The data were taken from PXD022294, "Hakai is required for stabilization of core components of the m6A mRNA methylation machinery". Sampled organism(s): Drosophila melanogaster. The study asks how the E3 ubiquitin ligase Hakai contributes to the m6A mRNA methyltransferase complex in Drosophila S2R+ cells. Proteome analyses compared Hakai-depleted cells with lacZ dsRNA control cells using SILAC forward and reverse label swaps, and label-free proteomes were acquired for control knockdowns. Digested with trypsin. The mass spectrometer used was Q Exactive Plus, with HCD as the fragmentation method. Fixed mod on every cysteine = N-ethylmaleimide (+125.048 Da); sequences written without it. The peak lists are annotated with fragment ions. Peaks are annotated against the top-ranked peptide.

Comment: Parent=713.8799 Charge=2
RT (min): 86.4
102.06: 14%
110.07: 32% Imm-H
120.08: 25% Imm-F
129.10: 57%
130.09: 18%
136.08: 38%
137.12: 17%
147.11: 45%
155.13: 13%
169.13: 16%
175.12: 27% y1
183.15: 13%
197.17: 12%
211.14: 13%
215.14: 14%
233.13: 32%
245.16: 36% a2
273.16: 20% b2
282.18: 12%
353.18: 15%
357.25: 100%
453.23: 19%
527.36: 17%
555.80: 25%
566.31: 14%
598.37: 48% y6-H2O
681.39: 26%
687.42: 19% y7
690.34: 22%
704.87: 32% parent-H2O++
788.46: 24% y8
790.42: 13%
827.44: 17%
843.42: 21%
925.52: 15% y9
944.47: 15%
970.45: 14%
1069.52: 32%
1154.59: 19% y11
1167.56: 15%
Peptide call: (+26)-VFNDHTALATGVR
Conf.: outside chance